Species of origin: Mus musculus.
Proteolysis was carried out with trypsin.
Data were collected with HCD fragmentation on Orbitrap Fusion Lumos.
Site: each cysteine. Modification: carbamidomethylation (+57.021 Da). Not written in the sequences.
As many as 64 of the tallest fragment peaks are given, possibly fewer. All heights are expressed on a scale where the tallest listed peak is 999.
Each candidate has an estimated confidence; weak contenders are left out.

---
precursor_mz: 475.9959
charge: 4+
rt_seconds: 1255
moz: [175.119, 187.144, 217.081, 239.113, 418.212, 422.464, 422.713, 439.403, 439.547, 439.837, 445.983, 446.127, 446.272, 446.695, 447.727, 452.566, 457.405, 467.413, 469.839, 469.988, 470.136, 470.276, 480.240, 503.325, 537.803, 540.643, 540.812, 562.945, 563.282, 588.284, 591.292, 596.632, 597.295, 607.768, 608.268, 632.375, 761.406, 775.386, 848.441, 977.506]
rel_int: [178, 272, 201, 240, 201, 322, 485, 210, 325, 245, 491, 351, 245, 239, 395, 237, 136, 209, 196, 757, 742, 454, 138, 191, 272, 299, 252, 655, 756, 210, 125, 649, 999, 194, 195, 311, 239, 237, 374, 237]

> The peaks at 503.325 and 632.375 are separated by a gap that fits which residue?
Between the peaks lies a gap of 129.050, matching glutamate (E), for which the residue mass is 129.043.

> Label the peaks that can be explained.
503.325 y4
632.375 y5
761.406 y6
848.441 y7
977.506 y8
597.295 y10^2
775.386 y13^2
562.945 y14^3
422.464 y14^4
596.632 y15^3
447.727 y15^4
480.240 y8-H2O^2
588.284 y10-H2O^2
187.144 a2
422.713 y14^4 isotope
563.282 y14^3 isotope

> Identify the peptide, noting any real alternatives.
ITHEKVSEESEELRSK
Posterior probability: 99%
Competing matches: none found